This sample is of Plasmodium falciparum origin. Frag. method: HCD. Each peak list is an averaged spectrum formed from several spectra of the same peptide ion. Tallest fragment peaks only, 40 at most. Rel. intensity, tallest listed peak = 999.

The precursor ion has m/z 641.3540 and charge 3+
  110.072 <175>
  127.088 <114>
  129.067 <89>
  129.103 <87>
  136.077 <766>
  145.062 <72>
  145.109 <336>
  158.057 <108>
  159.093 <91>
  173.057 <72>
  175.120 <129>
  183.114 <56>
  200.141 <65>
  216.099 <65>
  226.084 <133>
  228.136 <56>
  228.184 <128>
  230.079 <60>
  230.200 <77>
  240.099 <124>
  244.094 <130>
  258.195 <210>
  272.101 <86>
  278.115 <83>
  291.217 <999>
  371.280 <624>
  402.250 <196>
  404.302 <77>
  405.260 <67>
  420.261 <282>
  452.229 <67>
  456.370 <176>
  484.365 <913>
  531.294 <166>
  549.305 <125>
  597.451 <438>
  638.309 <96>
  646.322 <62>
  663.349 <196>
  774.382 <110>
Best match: [iTRAQ4plex]-ILILYNEQQNEEK[iTRAQ4plex] (99%)
Elemental formula: C80[13C]6H140N20[15N]2O27
Calculated mass: 1921.0400 Da
Residues the ladder does not order: Y5-Q9
Explained peaks: 291.217 y1; 420.261 y2; 549.305 y3; 663.349 y4; 258.195 b1; 371.280 b2; 484.365 b3; 597.451 b4; 402.250 y2-H2O; 531.294 y3-H2O; 646.322 y4-NH3; 774.382 y5-NH3; 230.200 a1; 456.370 a3; 216.099 internal-NE-CO; 226.084 internal-NE-H2O; 244.094 internal-NE; 278.115 internal-YN; 136.077 imm(Y); 145.109 cleaved tag